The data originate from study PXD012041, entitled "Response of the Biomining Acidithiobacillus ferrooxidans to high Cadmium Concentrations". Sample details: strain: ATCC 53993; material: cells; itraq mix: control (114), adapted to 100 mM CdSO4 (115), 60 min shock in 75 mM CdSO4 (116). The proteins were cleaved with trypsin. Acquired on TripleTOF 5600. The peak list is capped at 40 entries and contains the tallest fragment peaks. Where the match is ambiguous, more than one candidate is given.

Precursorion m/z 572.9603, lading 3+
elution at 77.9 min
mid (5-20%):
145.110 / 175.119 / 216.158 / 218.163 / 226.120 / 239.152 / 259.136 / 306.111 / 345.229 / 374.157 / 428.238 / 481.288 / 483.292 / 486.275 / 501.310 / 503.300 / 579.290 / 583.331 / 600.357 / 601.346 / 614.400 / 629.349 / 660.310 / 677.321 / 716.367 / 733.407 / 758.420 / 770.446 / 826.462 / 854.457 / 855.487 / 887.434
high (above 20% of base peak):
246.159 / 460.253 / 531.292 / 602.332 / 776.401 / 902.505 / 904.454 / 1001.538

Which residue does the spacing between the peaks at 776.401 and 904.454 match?
The residue mass of glutamine (Q) is 128.059, which matches the gap of 128.053.

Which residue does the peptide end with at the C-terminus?
Glutamate (E).

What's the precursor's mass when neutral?
From (m/z − 1.00728) × 3 we get 1715.859 Da.

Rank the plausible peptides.
[iTRAQ4plex]-TVDAANPQVRFPEE (0.99)

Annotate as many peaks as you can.
374.157 y3, 677.321 y5, 776.401 y6, 904.454 y7, 246.159 b1, 345.229 b2, 460.253 b3, 531.292 b4, 602.332 b5, 716.367 b6, 660.310 y5-NH3, 887.434 y7-NH3, 218.163 a1, 503.300 a4, 226.120 PQ internal, 481.288 PQVR internal, 145.110 tag ion

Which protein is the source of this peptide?
Probable inorganic carbon transporter subunit DabB (dabB, B7JB01), residues 533 to 546.